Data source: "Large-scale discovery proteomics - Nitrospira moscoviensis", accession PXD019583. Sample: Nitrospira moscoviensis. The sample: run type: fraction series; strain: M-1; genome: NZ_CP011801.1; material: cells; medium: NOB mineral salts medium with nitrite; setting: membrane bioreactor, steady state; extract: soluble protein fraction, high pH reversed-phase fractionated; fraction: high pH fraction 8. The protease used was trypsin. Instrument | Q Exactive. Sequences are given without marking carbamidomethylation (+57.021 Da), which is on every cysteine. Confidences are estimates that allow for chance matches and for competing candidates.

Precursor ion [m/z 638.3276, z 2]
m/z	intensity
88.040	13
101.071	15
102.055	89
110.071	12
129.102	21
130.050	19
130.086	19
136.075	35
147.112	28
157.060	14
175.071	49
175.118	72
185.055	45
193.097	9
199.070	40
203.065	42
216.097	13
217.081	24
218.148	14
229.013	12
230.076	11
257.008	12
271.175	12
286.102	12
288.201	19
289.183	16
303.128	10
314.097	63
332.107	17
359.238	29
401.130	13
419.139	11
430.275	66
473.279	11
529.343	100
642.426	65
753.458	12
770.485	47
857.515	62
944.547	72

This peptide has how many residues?
Peptide length = 12 residues.

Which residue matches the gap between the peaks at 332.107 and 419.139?
Taking the difference yields 87.032, in agreement with serine (S), residue mass 87.032.

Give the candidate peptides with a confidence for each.
DSESSQIVAAIR
Estimated confidence: 99%

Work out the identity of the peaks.
- 175.118: y(1)+
- 288.201: y(2)+
- 359.238: y(3)+
- 430.275: y(4)+
- 529.343: y(5)+
- 642.426: y(6)+
- 770.485: y(7)+
- 857.515: y(8)+
- 944.547: y(9)+
- 203.065: b(2)+
- 332.107: b(3)+
- 419.139: b(4)+
- 271.175: y(2)-NH3+
- 753.458: y(7)-NH3+
- 185.055: b(2)-H2O+
- 314.097: b(3)-H2O+
- 401.130: b(4)-H2O+
- 88.040: a(1)+
- 175.071: a(2)+
- 199.070: SE-H2O internal
- 216.097: SQ internal
- 217.081: SE internal
- 303.128: SSQ internal
- 101.071: Q immonium
- 102.055: E immonium

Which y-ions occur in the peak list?
y1, y2, y3, y4, y5, y6, y7, y8 and y9.